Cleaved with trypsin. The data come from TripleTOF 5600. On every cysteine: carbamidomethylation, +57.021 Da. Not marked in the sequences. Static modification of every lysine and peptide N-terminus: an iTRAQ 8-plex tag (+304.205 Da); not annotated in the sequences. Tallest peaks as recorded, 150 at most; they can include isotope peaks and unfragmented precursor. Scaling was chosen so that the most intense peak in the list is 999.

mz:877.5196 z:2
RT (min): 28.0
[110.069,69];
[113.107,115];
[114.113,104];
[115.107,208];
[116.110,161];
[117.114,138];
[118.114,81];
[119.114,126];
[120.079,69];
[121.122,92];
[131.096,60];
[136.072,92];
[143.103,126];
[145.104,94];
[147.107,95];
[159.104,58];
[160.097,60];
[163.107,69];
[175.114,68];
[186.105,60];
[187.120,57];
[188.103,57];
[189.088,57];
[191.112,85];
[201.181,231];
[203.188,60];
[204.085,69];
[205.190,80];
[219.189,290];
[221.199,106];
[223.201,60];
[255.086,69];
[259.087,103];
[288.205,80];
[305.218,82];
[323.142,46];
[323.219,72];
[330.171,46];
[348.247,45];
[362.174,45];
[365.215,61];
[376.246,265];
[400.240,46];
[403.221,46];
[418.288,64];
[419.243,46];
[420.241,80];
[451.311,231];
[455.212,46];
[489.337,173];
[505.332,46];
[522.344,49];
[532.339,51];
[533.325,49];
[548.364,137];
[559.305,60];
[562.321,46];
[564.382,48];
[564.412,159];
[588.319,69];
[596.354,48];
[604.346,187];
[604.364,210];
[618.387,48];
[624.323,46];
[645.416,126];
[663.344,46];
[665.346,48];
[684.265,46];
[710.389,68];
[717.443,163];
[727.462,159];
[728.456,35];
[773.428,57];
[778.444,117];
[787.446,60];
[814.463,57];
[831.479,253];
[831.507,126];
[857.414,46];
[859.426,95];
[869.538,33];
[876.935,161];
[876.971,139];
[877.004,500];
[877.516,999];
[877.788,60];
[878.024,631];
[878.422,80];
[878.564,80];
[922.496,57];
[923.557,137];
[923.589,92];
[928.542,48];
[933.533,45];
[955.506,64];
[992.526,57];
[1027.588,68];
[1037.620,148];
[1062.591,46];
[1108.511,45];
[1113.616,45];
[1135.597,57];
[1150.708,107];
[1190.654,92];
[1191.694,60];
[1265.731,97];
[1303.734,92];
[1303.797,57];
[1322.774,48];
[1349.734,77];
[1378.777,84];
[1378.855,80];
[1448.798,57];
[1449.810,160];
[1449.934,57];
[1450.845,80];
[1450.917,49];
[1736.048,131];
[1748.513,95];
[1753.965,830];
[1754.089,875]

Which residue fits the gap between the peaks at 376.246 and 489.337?
The gap is 113.091, which matches leucine or isoleucine (L/I), residue mass 113.084.

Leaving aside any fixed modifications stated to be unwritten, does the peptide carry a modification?
The answer is no.

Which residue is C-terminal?
It is lysine (K).

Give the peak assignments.
ion	m/z
y1 +K	451.311
y2 +I	564.412
y3 +Y	727.462
y5 +PV	923.589
y6 +N	1037.620
y7 +L	1150.708
y8 +D	1265.731
b1 +A	376.246
b2 +L	489.337
b3 +D	604.364
b4 +L	717.443
b5 +N	831.479
b6 +P	928.542
b7 +V	1027.588
b8 +Y	1190.654
b9 +I	1303.734
b5-NH3	814.463
a1	348.247
imm. Y	136.072
reporter	113.107
reporter	114.113
reporter	115.107
reporter	116.110
reporter	117.114
reporter	118.114
reporter	119.114
reporter	121.122

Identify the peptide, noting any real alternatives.
ALDLNPVYIK
Assignment confidence: 99%

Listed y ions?
y1, y2, y3, y5, y6, y7 and y8.

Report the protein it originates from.
Uncharacterized protein (Ahy_A04g019842, A0A445DGT6), residues 172 to 181 (not unique: other genes encoding it, 3).

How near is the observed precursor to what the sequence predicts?
The theoretical value, m/z 877.5372, yields a relative error of -20.1 ppm.

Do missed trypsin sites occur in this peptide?
There are none.